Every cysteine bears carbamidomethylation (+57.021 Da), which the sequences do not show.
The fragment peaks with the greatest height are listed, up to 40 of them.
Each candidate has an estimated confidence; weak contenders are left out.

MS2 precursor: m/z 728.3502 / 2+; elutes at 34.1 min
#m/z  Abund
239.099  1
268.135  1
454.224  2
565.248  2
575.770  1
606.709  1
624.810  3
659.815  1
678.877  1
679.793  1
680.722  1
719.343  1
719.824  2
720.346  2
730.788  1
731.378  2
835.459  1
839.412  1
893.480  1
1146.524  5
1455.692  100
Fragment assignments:
| m/z | ion |
|---|---|
| 454.224 | y4 |
| 839.412 | b6 |
| 1146.524 | b9 |
| 565.248 | b9-NH3++ |
| 719.343 | precursor-H2O++ |
| 719.824 | precursor-NH3++ |
| 1455.692 | precursor |
First choice: YRQYDLYSGYK
Assignment confidence: 0.90
Could also be: none found
Chemical formula: C68H94N16O20
Share of listed intensity explained: 85%
Cleavages seen: 3 of 10
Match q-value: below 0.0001
Species: Flavobacterium johnsoniae
Neutral mass: 1454.686 Da
Order taken from the database: Y1-L6, S8-G9, Y10-K11

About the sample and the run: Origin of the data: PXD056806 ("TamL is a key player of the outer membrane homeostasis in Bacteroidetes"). Sample from Flavobacterium johnsoniae. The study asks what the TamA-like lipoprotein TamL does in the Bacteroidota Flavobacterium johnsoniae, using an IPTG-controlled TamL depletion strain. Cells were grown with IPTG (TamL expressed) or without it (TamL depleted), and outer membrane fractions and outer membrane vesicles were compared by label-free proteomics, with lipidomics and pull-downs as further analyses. Conditions of this sample: medium: CYE medium. Peptides were generated by digestion with trypsin. Instrument = timsTOF Pro.